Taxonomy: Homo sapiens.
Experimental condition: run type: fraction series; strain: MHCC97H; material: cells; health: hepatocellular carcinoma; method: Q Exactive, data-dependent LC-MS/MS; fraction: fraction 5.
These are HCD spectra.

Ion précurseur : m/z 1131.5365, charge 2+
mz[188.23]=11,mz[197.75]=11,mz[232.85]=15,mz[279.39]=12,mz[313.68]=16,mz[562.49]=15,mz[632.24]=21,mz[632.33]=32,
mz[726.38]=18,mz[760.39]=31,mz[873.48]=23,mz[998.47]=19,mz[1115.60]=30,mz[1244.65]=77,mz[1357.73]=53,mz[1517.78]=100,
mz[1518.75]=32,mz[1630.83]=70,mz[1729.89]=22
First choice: DAGEC[Carbamidomethyl]VIC[Carbamidomethyl]LEELLQGDTIAR
Probability correct: 90%
Mods: carbamidomethylation on C5 and carbamidomethylation on C8 | Theoretical neutral mass: 2261.0668 Da | Precursor mass error: -3.7 ppm | Matched intensity: 75% | Backbone bonds with an ion: 9 of 19 | From protein: E3 ubiquitin-protein ligase ZNRF1 (ZNRF1, Q8ND25) | Location: 180-199 | Species: Homo sapiens | Precursor neutral mass: 2261.058 Da
Peaks accounted for: 632.33 -> y6+; 760.39 -> y7+; 873.48 -> y8+; 1115.60 -> y10+; 1244.65 -> y11+; 1357.73 -> y12+; 1517.78 -> y13+; 1630.83 -> y14+; 1729.89 -> y15+; 632.24 -> b6+